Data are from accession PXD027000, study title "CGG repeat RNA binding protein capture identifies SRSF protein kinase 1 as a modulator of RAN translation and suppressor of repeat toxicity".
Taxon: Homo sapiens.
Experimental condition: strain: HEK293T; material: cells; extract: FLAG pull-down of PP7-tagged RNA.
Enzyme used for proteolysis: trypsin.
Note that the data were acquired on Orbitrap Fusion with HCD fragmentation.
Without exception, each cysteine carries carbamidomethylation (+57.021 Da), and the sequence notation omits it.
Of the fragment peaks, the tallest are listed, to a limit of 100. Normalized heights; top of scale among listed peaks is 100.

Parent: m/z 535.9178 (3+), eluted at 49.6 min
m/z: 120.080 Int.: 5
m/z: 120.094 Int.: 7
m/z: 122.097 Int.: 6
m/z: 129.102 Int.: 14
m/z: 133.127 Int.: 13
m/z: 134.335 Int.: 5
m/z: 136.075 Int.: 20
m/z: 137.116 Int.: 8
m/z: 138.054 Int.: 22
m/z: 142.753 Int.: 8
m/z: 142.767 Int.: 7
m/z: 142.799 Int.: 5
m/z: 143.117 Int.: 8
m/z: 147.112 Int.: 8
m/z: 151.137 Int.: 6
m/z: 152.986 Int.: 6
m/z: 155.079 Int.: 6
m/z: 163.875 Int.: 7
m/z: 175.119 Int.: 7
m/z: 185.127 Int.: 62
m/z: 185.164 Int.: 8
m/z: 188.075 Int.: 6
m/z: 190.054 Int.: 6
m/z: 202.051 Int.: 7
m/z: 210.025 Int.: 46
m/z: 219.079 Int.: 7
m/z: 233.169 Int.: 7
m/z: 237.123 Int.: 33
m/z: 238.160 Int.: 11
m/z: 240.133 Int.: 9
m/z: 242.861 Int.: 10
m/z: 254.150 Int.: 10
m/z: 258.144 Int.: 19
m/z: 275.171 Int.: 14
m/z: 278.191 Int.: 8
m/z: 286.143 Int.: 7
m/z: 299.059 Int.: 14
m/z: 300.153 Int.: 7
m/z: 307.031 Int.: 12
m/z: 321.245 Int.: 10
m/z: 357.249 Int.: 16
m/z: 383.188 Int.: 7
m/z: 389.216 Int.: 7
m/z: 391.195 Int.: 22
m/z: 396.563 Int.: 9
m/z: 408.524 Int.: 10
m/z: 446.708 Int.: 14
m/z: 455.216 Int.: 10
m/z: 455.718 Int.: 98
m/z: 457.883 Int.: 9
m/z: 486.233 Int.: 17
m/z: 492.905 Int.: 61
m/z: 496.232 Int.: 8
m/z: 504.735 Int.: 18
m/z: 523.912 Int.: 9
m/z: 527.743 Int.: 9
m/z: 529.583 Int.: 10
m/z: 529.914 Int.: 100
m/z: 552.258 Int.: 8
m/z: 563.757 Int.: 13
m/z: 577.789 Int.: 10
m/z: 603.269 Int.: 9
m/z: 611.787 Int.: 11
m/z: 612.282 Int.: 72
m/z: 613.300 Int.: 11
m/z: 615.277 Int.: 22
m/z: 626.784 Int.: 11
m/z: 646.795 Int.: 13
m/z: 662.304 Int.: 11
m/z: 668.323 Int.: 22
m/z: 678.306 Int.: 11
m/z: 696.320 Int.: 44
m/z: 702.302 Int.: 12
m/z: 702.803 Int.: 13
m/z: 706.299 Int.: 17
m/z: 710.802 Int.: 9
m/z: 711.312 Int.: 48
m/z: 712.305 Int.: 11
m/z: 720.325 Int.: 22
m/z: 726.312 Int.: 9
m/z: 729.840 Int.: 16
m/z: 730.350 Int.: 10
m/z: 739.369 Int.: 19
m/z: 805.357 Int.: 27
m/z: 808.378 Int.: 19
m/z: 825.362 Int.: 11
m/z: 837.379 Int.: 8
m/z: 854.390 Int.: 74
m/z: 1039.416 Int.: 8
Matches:
* ESR[Label:13C(6)15N(4)]PSEER[Label:13C(6)15N(4)]EWDR[Label:13C(6)15N(4)] (confidence 99%)
Monoisotopic mass: 1604.7322 Da
Mass error: -0.4 ppm
Explained intensity: 47%
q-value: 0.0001
Protein match: Eukaryotic translation initiation factor 3 subunit A (EIF3A, Q14152)
Species: Homo sapiens
Observed mass: 1604.732 Da
Residues whose order the peaks leave open: S2-R3, S5-E6
Fragment annotation:
ion	m/z
prec-H2O^3	529.914
y6^2	455.718
y9^2	612.282
y1	185.127
y11^3	492.905
b11^2	711.312
b6	696.320
y5^2	391.195
y4	615.277
a6	668.323
y3	486.233
y11-H2O^2	729.840
y6-H2O^2	446.708
b11-NH3^2	702.803
y8^2	563.757
b11-H2O^2	702.302
b6-H2O	678.306
b7	825.362
y9^3	408.524
int. SR[Label:13C(6)15N(4)]	254.150
y9-H2O^2	603.269
b8^2	496.232
b3	383.188
y2	300.153